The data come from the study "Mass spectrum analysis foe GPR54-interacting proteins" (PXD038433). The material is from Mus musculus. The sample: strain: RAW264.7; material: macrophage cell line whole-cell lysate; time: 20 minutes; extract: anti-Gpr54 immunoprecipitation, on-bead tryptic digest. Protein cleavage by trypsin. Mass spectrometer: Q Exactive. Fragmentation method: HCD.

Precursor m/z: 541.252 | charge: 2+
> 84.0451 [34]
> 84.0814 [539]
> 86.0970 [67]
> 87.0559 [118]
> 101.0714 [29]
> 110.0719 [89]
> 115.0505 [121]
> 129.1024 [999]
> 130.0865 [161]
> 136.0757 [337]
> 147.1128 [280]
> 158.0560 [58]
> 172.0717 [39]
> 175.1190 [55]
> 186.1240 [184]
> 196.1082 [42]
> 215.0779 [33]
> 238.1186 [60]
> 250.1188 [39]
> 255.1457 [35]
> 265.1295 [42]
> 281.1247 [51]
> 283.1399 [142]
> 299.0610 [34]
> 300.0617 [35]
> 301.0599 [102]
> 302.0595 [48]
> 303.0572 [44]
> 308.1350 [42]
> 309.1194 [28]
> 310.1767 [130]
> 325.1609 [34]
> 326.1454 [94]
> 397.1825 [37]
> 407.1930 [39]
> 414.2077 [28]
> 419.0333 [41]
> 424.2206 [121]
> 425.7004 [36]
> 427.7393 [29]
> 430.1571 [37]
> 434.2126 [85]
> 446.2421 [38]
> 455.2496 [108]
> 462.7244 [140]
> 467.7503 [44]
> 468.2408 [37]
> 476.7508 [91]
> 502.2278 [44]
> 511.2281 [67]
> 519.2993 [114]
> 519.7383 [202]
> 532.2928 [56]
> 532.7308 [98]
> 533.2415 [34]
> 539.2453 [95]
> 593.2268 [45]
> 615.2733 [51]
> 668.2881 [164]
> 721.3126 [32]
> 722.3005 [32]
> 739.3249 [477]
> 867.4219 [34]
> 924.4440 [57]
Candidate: (carb)-NGKAEDNYK (confidence 0.90)
Mods: carbamylation on the N-terminus | Explained intensity: 65% | Backbone bonds with an ion: 8 of 8 | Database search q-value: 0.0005 | Precursor neutral mass: 1080.489 Da
Ion assignments:
E-H2O immonium 84.0451
K-NH3 immonium 84.0814
N immonium 87.0559
y1-H2O 129.1024
y1-NH3 130.0865
Y immonium 136.0757
y1 147.1128
b1 158.0560
b2 215.0779
y2 310.1767
b3-H2O 325.1609
b3-NH3 326.1454
b4-NH3 397.1825
y3-NH3 407.1930
b4 414.2077
y3 424.2206
y7-NH3^2 425.7004
internal AEDN 430.1571
y7^2 434.2126
y8^2 462.7244
parent-NH3^2 532.7308
y4 539.2453
y5 668.2881
y6-H2O 721.3126
y6-NH3 722.3005
y6 739.3249
y7 867.4219
y8 924.4440